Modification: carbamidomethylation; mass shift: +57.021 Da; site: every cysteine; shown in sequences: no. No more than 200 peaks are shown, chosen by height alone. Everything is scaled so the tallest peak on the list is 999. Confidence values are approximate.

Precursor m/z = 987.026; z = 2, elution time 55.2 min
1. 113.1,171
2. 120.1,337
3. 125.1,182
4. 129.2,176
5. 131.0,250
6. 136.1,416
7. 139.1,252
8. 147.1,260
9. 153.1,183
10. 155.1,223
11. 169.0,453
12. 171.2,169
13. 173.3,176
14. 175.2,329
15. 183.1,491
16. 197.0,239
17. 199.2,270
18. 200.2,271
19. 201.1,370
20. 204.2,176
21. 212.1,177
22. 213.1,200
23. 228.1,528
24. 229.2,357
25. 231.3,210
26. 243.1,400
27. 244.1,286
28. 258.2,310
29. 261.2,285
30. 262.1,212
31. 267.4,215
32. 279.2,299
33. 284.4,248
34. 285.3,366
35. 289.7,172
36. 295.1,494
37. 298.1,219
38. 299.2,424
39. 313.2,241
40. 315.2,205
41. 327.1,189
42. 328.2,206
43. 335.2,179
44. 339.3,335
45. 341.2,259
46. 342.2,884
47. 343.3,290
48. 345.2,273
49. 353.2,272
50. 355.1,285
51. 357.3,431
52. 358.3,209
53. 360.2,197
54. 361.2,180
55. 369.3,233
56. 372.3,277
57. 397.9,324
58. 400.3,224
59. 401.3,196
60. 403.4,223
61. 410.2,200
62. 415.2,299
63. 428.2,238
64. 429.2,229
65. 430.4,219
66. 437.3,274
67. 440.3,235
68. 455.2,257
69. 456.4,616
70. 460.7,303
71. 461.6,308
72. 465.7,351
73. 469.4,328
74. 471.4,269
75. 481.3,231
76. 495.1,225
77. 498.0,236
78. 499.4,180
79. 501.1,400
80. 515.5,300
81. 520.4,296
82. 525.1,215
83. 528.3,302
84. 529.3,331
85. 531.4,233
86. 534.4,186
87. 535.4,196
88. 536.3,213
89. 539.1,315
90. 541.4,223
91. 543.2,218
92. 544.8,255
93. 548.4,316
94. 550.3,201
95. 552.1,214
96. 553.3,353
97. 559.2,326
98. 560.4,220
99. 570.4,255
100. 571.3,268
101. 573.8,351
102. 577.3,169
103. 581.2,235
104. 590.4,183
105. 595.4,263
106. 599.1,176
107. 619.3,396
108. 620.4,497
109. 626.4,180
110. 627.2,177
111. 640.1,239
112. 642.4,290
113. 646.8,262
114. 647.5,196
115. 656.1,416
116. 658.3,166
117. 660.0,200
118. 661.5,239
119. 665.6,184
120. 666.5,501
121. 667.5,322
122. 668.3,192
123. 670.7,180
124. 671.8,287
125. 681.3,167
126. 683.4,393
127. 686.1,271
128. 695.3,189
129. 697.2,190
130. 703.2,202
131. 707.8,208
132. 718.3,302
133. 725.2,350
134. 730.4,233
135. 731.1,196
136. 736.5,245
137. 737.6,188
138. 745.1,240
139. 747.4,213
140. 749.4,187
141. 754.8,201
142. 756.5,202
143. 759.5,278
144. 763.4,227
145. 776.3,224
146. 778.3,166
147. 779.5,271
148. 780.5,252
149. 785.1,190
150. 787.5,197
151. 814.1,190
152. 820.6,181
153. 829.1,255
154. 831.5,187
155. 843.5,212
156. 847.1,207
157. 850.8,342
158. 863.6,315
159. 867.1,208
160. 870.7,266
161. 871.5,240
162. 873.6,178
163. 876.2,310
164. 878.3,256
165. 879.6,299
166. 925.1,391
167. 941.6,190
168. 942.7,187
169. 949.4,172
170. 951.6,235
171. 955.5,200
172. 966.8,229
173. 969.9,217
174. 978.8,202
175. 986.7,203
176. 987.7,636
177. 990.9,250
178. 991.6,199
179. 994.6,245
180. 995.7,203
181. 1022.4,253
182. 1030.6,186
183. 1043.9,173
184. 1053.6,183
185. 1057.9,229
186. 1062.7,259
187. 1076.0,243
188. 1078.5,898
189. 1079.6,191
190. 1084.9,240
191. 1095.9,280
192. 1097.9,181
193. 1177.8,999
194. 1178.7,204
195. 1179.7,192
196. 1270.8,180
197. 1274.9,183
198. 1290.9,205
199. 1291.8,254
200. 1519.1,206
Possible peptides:
1. INNLDLIVSCIQESINK [0.99]
Mods: only the fixed ones
Calculated monoisotopic mass: 1972.0299 Da
Share of listed intensity explained: 14%
Order taken from the database: I1-N2, L4-D5, S9-C10, E13-I15
Fragment matches:
- 129.2: y1-H2O+
- 147.1: y1+
- 200.2: a2+
- 228.1: b2+
- 243.1: y2-H2O+
- 261.2: y2+
- 342.2: b3+
- 437.3: b4-H2O+
- 553.3: b5-NH3+
- 570.4: b5+
- 590.4: y5+
- 683.4: b6+
- 718.3: y6+
- 779.5: b7-NH3+
- 831.5: y7+
- 1078.5: y9+
- 1079.6: y9+ isotope
- 1177.8: y10+
- 1178.7: y10+ isotope

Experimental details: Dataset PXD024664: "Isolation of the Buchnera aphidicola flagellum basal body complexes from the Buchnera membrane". The sample was prepared from Buchnera aphidicola str. APS (Acyrthosiphon pisum). Sample conditions: strain: APS (symbiont of Acyrthosiphon pisum); material: Buchnera cells isolated from pea aphids; host: Acyrthosiphon pisum line LSR1, 4th instar. Digestion of the proteins employed trypsin. Source instrument: Orbitrap Fusion. Low-resolution MS/MS; allow 0.5 m/z on fragment masses.